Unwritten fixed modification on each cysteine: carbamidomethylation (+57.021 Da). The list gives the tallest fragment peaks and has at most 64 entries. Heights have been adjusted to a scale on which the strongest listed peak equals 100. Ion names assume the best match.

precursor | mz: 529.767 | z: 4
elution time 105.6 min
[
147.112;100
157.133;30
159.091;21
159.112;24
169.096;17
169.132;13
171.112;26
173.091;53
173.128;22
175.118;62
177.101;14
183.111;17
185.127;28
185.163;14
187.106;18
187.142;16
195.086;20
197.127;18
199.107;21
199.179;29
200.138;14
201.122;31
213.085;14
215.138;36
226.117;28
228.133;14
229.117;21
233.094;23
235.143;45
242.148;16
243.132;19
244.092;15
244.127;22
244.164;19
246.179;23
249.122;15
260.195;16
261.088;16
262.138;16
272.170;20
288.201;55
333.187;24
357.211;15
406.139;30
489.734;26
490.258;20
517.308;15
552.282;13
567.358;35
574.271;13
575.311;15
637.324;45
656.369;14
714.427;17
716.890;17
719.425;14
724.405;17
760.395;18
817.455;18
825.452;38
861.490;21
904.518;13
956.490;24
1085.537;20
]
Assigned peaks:
* 147.11 = y1 +K
* 246.18 = y2 +V
* 724.41 = y6
* 825.45 = y7 +T
* 956.49 = y8 +M
* 1085.54 = y9 +E
* 173.09 = b2 +TA
Shortlist: {"TALDKIEEMEMTNNHLVK": "90%"}
PTMs: none
Calculated mass: 2115.0340 Da
Intensity explained: 18%
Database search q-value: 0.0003
Precursor neutral mass: 2115.039 Da

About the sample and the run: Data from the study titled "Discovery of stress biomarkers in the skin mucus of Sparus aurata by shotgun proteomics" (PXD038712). Sample: Sparus aurata. Experimental condition: material: skin mucus; treatment: hypoxia. Cleaved with trypsin. For these measurements the instrument was Q Exactive.